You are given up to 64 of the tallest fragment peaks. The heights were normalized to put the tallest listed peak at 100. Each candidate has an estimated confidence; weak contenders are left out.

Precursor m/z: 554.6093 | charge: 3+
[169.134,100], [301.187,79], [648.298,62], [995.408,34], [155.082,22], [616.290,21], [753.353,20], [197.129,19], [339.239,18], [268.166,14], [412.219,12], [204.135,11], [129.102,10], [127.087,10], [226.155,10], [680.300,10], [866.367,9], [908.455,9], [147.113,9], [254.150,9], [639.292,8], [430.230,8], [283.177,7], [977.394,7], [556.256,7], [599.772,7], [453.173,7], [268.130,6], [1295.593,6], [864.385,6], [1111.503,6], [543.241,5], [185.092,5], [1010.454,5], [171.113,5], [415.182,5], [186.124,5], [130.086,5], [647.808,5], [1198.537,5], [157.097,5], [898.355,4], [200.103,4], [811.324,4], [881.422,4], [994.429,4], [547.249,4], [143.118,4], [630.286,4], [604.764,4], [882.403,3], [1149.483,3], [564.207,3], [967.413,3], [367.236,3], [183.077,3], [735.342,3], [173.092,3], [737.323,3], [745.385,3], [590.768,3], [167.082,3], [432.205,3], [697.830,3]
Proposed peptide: LGPVPSTQ(+0.98)QHGEEPGK [0.60]; or LGPVPSTQQ(+0.98)HGEEPGK [0.35]
These differ only in where the modification sits.
From protein: Break repair meiotic recombinase recruitment factor 1 (BRME1, Q0VDD7); Location: 50-65; Observed mass: 1660.806 Da
Peaks accounted for for the first candidate:
- internal-PV-CO, 169.13
- y3, 301.19
- y12²⁺, 648.30
- internal-GP, 155.08
- y6, 616.29
- y7, 753.35
- internal-PV, 197.13
- a4, 339.24
- b3, 268.17
- y4-H2O, 412.22
- y2, 204.14
- y1-H2O, 129.10
- internal-GP-CO, 127.09
- internal-PSTQ(+0.98)QH, 680.30
- y1, 147.11
- internal-GPV, 254.15
- y12-H2O²⁺, 639.29
- y4, 430.23
- y3-H2O, 283.18
- y10²⁺, 556.26
- y11²⁺, 599.77
- internal-HGEE, 453.17
- y12, 1295.59
- y8-NH3, 864.39
- y10, 1111.50
- internal-PSTQ(+0.98)Q, 543.24
- internal-PS, 185.09
- y9, 1010.45
- b2, 171.11
- internal-PSTQ(+0.98), 415.18
- y2-H2O, 186.12
- y1-NH3, 130.09
- y11, 1198.54
- internal-PS-CO, 157.10
- y10-H2O²⁺, 547.25
- a2, 143.12
- b4, 367.24
- y7-H2O, 735.34
- y11-H2O²⁺, 590.77
- internal-PS-H2O, 167.08
- y8-H2O²⁺, 432.21
- y13²⁺, 697.83

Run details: Sampled organism(s): Homo sapiens. Protein cleavage by trypsin. Peptides were fragmented with HCD.